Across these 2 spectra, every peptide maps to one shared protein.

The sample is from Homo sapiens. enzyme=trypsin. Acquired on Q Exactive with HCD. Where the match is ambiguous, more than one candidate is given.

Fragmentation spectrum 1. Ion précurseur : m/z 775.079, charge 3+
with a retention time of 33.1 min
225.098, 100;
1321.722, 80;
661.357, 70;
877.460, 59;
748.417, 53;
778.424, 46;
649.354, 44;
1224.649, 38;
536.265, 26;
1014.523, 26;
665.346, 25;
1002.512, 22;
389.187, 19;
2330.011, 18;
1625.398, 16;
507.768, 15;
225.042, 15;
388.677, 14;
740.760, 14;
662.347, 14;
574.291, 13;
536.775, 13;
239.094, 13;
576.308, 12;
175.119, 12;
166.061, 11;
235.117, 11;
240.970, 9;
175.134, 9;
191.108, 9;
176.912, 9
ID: SHPGPHYLLPPIHEVIHSHR
Confidence: 0.99
Ions assigned: y1 at 175.12; b2 at 225.10; internal-HP at 235.12; b7^2+ at 388.68; y8^2+ at 507.77; y4 at 536.27; internal-PIHEV at 576.31; y5 at 649.35; y11^2+ at 661.36; y6 at 748.42; y7 at 877.46; b9 at 1002.51; y8 at 1014.52; y10 at 1224.65; y11 at 1321.72

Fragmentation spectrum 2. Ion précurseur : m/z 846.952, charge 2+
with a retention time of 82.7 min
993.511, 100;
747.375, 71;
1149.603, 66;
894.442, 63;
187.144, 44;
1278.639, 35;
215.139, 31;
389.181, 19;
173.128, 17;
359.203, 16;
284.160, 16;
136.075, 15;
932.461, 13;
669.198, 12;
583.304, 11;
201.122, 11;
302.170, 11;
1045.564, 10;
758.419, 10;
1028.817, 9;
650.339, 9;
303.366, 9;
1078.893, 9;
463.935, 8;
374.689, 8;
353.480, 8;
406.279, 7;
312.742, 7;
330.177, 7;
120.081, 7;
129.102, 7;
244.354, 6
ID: TLSLEGVVFPYQPSR
Confidence: 0.99
Ions assigned: Imm-F at 120.08; Imm-Y at 136.08; internal-LS-CO at 173.13; a2 at 187.14; internal-LS at 201.12; b2 at 215.14; b3-H2O at 284.16; b3 at 302.17; y3 at 359.20; internal-PYQ at 389.18; b6-H2O at 583.30; y6 at 747.38; y7 at 894.44; y8 at 993.51; y10 at 1149.60; y11 at 1278.64

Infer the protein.
Hyaluronan and proteoglycan link protein 2 (HAPLN2, Q9GZV7).

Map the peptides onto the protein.
SHPGPHYLLPPIHEVIHSHR (30-49), TLSLEGVVFPYQPSR (142-156).

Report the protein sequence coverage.
Covered: 35 of 340 residues = 10%.